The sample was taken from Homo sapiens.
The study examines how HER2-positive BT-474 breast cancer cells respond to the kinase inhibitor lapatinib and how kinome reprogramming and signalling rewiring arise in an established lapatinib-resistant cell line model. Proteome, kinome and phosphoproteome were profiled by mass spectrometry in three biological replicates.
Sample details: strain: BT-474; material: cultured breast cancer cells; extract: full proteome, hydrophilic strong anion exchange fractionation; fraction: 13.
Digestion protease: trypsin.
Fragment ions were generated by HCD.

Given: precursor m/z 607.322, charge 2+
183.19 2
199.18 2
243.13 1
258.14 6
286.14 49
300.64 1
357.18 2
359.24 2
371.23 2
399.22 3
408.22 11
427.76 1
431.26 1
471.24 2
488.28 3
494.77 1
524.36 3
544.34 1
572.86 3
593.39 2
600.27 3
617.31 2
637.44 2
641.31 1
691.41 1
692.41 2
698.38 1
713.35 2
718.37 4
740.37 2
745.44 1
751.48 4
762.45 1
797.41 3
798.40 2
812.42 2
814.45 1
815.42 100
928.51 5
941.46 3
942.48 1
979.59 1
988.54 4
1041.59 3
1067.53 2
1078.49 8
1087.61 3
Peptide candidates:
1. [+43.0058]-ELIPTEEALR	0.99
Mods: carbamylation on the N-terminus
Calculated mass: 1212.6350 Da
Explained intensity: 74%
Peaks accounted for: y_3 at 359.24, y_4 at 488.28, y_6 at 718.37, y_7 at 815.42, y_7++ at 408.22, y_8 at 928.51, y_9 at 1041.59, b_2 at 286.14, b_3 at 399.22, y_7-H2O at 797.41, y_7-NH3 at 798.40, a_2 at 258.14, a_3 at 371.23, int. PTEEAL at 641.31